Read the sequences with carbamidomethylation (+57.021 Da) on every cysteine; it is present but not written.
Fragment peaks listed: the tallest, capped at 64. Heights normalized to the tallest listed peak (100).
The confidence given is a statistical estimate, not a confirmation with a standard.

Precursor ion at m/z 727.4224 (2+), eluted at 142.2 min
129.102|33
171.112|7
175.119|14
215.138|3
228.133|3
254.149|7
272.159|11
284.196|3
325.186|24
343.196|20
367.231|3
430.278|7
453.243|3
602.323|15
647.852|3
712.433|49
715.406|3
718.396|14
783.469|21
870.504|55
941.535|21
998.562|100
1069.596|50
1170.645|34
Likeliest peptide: IGITAGASAPEVLVR [very high]
Formula: C64H112N18O20
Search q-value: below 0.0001
From protein: 4-hydroxy-3-methylbut-2-enyl diphosphate reductase (ispH, Q88Q89)
Residues: 263-277
Peak labels:
998.56	y10
870.50	y8
1069.60	y11
712.43	y6
1170.65	y12
941.54	y9
783.47	y7
343.20	int. GITA
175.12	y1
272.16	int. GIT
254.15	int. GIT-H2O
171.11	b2
215.14	int. IT
284.20	b3
367.23	b4-H2O

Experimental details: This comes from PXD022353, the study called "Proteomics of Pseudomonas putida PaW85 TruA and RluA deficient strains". Material from Pseudomonas putida KT2440 was analysed. Conditions of this sample: strain: PaW85 (KT2440 isogenic); material: whole cells; genotype: wild type; medium: M9 glucose + casamino acids; time: mid-log phase. enzyme=trypsin. Which instrument? LTQ Orbitrap XL.